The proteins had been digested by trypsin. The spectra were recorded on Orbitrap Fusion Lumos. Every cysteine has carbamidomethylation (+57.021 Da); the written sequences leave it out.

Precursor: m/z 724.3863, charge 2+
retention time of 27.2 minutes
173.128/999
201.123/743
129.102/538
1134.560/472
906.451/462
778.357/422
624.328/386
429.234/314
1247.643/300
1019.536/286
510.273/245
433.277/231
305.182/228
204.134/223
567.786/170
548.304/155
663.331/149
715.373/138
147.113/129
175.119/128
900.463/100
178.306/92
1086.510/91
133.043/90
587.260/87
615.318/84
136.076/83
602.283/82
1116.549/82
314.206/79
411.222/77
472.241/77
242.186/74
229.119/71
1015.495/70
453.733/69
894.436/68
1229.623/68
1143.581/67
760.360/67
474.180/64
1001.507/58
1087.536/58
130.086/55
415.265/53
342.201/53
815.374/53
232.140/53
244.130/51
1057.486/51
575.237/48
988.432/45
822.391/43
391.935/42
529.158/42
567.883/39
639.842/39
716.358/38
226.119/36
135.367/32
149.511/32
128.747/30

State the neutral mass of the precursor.
1446.758 Da, i.e. (m/z − 1.00728) × 2.

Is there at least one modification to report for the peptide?
No modification to report.

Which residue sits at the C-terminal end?
K, lysine.

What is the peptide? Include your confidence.
SIIDLKDDDKTGK, high

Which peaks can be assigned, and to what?
129.102 is y1-H2O, 130.086 is y1-NH3, 147.113 is y1, 173.128 is a2, 201.123 is b2, 204.134 is y2, 229.119 is internal ID, 242.186 is internal LK, 244.130 is internal KD, 305.182 is y3, 314.206 is b3, 342.201 is internal IID, 411.222 is b4-H2O, 415.265 is y4-H2O, 429.234 is b4, 433.277 is y4, 453.733 is y8++, 472.241 is internal DLKD, 474.180 is internal KDDD, 510.273 is y9++, 548.304 is y5, 567.786 is y10++, 615.318 is y11-H2O++, 624.328 is y11++, 663.331 is y6, 715.373 is parent-H2O++, 778.357 is y7, 900.463 is b8, 906.451 is y8, 1015.495 is b9, 1019.536 is y9, 1116.549 is y10-H2O, 1134.560 is y10, 1143.581 is b10, 1247.643 is y11

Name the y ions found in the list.
y1, y2, y3, y4, y5, y6, y7, y8, y9, y10 and y11.